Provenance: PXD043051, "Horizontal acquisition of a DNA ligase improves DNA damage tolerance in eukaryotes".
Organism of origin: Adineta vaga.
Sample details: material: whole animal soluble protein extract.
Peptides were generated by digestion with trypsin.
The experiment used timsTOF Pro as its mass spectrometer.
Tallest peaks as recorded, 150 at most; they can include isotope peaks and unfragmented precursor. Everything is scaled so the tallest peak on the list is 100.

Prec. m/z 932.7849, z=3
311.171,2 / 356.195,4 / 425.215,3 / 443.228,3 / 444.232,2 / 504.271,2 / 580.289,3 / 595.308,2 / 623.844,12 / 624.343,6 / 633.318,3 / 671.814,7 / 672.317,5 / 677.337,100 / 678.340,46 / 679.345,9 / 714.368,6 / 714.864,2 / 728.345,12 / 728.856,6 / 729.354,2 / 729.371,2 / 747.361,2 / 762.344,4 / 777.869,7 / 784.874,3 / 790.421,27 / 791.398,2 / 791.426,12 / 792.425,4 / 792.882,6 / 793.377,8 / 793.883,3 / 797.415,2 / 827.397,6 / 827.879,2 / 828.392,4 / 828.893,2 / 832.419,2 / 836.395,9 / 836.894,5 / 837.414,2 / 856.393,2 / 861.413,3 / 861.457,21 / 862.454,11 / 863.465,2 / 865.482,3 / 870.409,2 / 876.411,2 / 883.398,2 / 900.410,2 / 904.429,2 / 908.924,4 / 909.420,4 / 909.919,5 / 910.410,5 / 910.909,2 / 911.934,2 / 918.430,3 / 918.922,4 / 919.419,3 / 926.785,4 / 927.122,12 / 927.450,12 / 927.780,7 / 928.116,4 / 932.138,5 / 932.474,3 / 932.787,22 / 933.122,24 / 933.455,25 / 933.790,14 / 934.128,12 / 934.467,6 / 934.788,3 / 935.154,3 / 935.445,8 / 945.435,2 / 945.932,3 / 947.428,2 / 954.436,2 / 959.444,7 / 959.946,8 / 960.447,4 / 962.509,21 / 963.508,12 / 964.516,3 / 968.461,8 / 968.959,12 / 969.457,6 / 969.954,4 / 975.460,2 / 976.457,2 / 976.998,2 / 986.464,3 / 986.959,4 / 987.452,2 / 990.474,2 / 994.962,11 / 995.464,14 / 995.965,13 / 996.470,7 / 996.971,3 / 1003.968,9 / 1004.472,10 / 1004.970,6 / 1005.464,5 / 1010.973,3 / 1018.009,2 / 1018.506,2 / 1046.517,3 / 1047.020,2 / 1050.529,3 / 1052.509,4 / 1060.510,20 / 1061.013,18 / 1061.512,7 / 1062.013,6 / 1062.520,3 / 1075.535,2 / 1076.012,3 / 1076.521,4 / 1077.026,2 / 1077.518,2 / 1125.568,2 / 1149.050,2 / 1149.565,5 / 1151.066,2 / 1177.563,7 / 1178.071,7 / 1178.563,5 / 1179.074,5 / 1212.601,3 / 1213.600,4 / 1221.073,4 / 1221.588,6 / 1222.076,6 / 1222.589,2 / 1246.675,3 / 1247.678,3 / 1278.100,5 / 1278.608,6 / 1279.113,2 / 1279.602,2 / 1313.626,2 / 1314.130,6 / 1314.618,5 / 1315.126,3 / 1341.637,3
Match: VAANSGFDVLC[Carbamidomethyl]HAIESYTAIPYNQR
Confidence: 99%
Modifications: carbamidomethylation on C11; Theoretical neutral mass: 2795.3337 Da; Precursor mass error: -0.3 ppm; Backbone bonds with an ion: 18 of 24; From protein: AAA+ ATPase domain-containing protein (XAT740_LOCUS40097, A0A815TQ78); Observed mass: 2795.333 Da
Peak annotations: y5 = 677.337, y5 iso1 = 678.340, y6 = 790.421, p(3+) iso2 = 933.455, p(3+) iso1 = 933.122, p(3+) = 932.787, y7 = 861.457, y8 = 962.509, b20(2+) = 1060.510, b20(2+) iso1 = 1061.013, p(3+) iso3 = 933.790, b19-18(2+) iso1 = 995.464, b19-18(2+) iso2 = 995.965, b18(2+) iso1 = 968.959, b14(2+) = 728.345, p-17(3+) = 927.122, y8 iso1 = 963.508, y6 iso1 = 791.426, p-17(3+) iso1 = 927.450, y7 iso1 = 862.454, b19-18(2+) = 994.962, b19(2+) iso1 = 1004.472, b16(2+) = 836.395, b19(2+) = 1003.968, y5 iso2 = 679.345, b18(2+) = 968.461, b18-18(2+) iso1 = 959.946, b15(2+) iso1 = 793.377, p-17(3+) iso2 = 927.780, b19-18(2+) iso3 = 996.470, b20(2+) iso2 = 1061.512, b13(2+) = 671.814, y20(2+) iso1 = 1178.071, b18-18(2+) = 959.444, y20(2+) = 1177.563, b15(2+) = 792.882, b16-18(2+) = 827.397, b18(2+) iso2 = 969.457, b19(2+) iso2 = 1004.970, b20(2+) iso3 = 1062.013, y23(2+) iso1 = 1314.130, y22(2+) iso1 = 1278.608, y22(2+) = 1278.100, b16(2+) iso1 = 836.894, y20(2+) iso3 = 1179.074, y20(2+) iso2 = 1178.563, b17-18(2+) iso2 = 909.919, b13(2+) iso1 = 672.317, b19(2+) iso3 = 1005.464, p-18(3+) = 926.785, b17-18(2+) iso1 = 909.420, b18(2+) iso3 = 969.954, p-17(3+) iso3 = 928.116, b18-18(2+) iso2 = 960.447, b17-18(2+) = 908.924, y10 iso1 = 1213.600, b4 = 356.195, y6 iso2 = 792.425, b8 = 762.344, y21(2+) = 1221.073, y8 iso2 = 964.516, b5 = 443.228, b15(2+) iso2 = 793.883, y11 = 1341.637, b5-18 = 425.215, b9 = 861.413, y10 = 1212.601, y4 = 580.289, y17(2+) iso1 = 1018.506, y22(2+) iso2 = 1279.113, y15(2+) = 911.934, y23(2+) = 1313.626, y7 iso2 = 863.465, y18(2+) = 1075.535, b16-17(2+) = 827.879, y17(2+) = 1018.009, y9 = 1125.568, y19(2+) = 1149.050, b5 iso1 = 444.232